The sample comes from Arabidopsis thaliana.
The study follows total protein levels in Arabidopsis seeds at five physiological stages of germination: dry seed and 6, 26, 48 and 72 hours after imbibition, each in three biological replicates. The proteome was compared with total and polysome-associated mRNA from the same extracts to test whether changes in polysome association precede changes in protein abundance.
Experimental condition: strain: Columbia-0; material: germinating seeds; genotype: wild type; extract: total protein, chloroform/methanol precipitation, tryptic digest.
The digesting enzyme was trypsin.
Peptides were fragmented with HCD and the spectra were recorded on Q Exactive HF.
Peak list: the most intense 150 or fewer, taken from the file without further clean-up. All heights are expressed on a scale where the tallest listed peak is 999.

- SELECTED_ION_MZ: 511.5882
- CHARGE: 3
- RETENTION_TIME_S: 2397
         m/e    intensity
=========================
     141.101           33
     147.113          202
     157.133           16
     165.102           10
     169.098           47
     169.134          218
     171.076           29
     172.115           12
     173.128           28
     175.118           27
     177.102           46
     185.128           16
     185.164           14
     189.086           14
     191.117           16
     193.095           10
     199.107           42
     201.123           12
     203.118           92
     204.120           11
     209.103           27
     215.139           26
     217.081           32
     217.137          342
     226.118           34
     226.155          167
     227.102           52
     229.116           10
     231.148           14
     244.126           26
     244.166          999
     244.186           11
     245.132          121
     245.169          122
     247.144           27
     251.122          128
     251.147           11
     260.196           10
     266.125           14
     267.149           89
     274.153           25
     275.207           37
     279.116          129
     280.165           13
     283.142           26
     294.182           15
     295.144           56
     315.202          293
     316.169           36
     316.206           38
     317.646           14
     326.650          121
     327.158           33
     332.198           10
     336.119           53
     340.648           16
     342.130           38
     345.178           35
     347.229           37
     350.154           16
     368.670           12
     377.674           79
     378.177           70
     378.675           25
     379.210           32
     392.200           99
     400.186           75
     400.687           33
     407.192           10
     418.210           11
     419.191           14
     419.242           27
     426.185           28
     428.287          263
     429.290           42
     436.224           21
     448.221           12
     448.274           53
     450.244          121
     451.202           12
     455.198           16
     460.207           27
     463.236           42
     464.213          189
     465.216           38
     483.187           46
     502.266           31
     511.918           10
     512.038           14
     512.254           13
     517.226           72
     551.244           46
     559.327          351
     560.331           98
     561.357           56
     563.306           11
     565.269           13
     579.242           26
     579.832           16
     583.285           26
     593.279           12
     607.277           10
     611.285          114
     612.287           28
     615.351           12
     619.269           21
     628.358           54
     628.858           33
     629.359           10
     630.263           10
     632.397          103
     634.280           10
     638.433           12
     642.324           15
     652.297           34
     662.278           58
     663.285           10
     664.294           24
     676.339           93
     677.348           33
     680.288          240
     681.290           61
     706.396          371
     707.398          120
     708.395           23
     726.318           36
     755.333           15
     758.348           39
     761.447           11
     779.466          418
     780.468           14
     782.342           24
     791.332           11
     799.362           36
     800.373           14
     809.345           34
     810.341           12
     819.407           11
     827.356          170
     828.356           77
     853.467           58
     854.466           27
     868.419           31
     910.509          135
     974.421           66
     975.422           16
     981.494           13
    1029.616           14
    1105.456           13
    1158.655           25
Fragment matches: 147.113 y_1 +K | 244.166 y_2 +P | 315.202 y_3 +A | 428.287 y_4 +L | 559.327 y_5 +M | 280.165 y_5^2 | 706.396 y_6 +F | 853.467 y_7 +F | 217.081 b_2 +TD | 345.178 b_3 +K | 460.207 b_4 +N[+0.9840] | 517.226 b_5 +G | 680.288 b_6 +Y | 340.648 b_6^2 | 827.356 b_7 +F | 974.421 b_8 +F | 1105.456 b_9 +M | 226.155 y_2-H2O | 662.278 b_6-H2O | 809.345 b_7-H2O | 189.086 a_2 | 652.297 a_6 | 799.362 a_7 | 141.101 int(AP-CO) | 157.133 int(LA-CO) | 169.098 int(AP) | 185.128 int(LA) | 217.137 int(ML-CO) | 245.132 int(ML) | 251.122 int(FM-CO) | 267.149 int(FF-CO) | 279.116 int(FM) | 295.144 int(FF) | 316.169 int(MLA) | 336.119 int(N[+0.9840]GY) | 392.200 int(FML) | 426.185 int(FFM) | 463.236 int(FMLA) | 464.213 int(KN[+0.9840]GY) | 483.187 int(N[+0.9840]GYF) | 245.169 y_2 M+1 | 316.206 y_3 M+1 | 429.290 y_4 M+1 | 465.216 int(KN[+0.9840]GY) M+1 | 560.331 y_5 M+1 | 663.285 b_6-H2O M+1 | 681.290 b_6 M+1 | 707.398 y_6 M+1 | 708.395 y_6 M+2 | 800.373 a_7 M+1 | 810.341 b_7-H2O M+1 | 828.356 b_7 M+1 | 854.466 y_7 M+1 | 975.422 b_8 M+1
Best hit: TDKN[+0.9840]GYFFMLAPK
Posterior probability: 0.99
Elemental formula: C72H105N15O20S
Calculated mass: 1531.7381 Da
Precursor mass error: +3.0 ppm
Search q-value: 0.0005